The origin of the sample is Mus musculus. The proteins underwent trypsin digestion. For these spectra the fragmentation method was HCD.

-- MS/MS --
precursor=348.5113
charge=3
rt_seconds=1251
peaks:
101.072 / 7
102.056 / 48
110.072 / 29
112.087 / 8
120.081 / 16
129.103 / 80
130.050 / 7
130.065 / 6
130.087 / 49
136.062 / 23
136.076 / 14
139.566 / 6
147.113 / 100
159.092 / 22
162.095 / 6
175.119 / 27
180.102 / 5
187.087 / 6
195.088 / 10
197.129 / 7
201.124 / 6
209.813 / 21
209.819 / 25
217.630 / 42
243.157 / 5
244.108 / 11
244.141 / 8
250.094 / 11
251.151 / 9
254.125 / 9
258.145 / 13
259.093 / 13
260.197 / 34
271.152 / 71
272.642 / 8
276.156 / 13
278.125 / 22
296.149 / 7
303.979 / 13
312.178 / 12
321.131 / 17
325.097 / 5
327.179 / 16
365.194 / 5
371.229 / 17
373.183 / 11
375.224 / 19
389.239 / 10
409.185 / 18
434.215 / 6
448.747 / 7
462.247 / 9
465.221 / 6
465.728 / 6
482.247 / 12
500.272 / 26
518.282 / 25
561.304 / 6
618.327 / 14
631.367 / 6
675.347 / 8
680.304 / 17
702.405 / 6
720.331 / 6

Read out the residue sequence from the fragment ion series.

A precursor at m/z 348.5113 with charge 3+ means a neutral mass of 1042.512 Da.

y fragments, read from the C-terminus, starting with one water and one proton (19.018):
y1 147.113: +128.095 = K
y2 260.197: +113.084 = L/I
y3 389.239: +129.042 = E
y4 518.282: +129.043 = E
y5 631.367: +113.085 = L/I
y6 702.405: +71.038 = A
The gap from the last y ion to the whole peptide (MH+) is 341.11, which corresponds to a gap, not read here

Together the steps give [341.11 Da]ALEELK, with each open stretch written as its mass. Mass does not tell L from I, so L stands for either.

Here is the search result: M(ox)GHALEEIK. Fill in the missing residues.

341.11 = M(ox)GH (calculated 341.116)
Whole peptide: calculated 1042.512 Da, measured 1042.512.

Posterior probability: 99%
Peak assignments: 102.056 = imm. E; 110.072 = imm. H; 129.103 = y_1-18; 130.087 = y_1-17; 147.113 = y_1; 260.197 = y_2; 278.125 = b_3-64; 327.179 = precursor-64^3; 371.229 = y_3-18; 389.239 = y_3; 448.747 = y_8^2; 462.247 = b_5-64; 500.272 = y_4-18; 518.282 = y_4; 631.367 = y_5; 702.405 = y_6; 720.331 = b_7-64